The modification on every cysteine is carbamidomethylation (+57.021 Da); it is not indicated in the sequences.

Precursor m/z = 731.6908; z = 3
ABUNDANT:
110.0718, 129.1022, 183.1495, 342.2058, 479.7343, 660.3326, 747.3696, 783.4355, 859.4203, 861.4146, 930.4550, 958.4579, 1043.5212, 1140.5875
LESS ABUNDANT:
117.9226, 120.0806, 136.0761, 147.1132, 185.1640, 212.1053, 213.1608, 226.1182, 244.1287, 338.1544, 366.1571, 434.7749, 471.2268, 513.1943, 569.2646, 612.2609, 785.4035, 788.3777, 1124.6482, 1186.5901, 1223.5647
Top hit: [Carbamyl]-GAGHM[Oxidation]VPTDKPLAAFTMFSR
Posterior probability: 0.35
Not ruled out: none
Measured neutral mass: 2192.051 Da
Fragment annotation: 110.0718: imm(H), 120.0806: imm(F), 366.1571: b(4), 513.1943: b(5), 612.2609: b(6), 788.3777: y(6), 859.4203: y(7), 930.4550: y(8), 1043.5212: y(9), 1140.5875: y(10)

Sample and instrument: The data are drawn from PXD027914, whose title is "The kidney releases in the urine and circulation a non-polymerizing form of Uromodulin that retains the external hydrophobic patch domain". Organism of origin: Homo sapiens. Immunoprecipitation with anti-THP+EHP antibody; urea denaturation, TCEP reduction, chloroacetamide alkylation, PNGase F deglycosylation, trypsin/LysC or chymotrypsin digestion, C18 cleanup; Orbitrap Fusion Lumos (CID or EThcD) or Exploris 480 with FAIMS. Sample details: material: urine; method: Orbitrap Exploris 480, FAIMS 3 compensation voltages, 180 min gradient. The sample was digested using trypsin. The spectra were recorded with HCD fragmentation.